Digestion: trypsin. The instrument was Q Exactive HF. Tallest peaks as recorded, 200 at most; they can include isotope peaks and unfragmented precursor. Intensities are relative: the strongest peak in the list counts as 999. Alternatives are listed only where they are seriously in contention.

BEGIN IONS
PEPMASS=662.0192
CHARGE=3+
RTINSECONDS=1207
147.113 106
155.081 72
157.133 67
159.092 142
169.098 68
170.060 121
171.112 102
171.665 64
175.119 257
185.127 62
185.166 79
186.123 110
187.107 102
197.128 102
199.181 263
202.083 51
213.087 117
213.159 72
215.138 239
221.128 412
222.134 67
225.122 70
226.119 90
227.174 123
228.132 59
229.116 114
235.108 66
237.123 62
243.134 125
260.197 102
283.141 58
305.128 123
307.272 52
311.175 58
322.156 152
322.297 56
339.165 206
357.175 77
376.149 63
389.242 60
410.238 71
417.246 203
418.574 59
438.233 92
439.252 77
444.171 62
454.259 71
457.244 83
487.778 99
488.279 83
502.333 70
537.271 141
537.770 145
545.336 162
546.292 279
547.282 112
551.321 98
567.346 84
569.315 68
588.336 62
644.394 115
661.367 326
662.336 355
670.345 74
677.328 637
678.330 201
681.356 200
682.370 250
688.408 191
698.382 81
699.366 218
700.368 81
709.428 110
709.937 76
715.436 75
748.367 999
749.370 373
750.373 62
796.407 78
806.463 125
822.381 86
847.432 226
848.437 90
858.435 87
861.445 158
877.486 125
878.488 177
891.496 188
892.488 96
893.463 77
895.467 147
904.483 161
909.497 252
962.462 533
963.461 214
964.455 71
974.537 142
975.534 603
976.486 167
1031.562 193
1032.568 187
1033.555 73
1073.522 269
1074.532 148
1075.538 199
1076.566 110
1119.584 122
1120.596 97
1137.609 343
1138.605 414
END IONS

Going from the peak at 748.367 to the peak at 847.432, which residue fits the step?
The residue matching the gap of 99.065 is valine (V), residue mass 99.068.

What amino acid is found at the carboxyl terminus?
Arginine (R).

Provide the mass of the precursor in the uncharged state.
Applying (m/z − 1.00728) × 3 yields 1983.036 Da.

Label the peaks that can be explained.
175.119 y1 +R, 417.246 y3 +LE, 546.292 y4 +E, 677.328 y5 +M, 339.165 y5^2, 748.367 y6 +A, 847.432 y7 +V, 962.462 y8 +D, 1075.538 y9 +L, 243.134 b2 +EL, 357.175 b3 +N, 699.366 b6 +VKD, 796.407 b7 +P, 909.497 b8 +L, 1137.609 b10 +LD, 569.315 b10^2, 225.122 b2-H2O, 438.233 b4-H2O, 681.356 b6-H2O, 891.496 b8-H2O, 892.488 b8-NH3, 1119.584 b10-H2O, 215.138 a2, 439.252 DPLL internal, 678.330 y5 iso1, 700.368 b6 iso1, 749.370 y6 iso1, 750.373 y6 iso2, 848.437 y7 iso1, 963.461 y8 iso1, 1120.596 b10-H2O iso1, 1138.605 b10 iso1

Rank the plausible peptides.
ELNVKDPLLDVAMELER (very strong)

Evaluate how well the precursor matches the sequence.
Taking 662.0188 as the calculated m/z, the error equals +0.6 ppm.

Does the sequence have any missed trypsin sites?
The peptide has 1, after K5.

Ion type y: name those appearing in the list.
y1, y3, y4, y5, y6, y7, y8 and y9.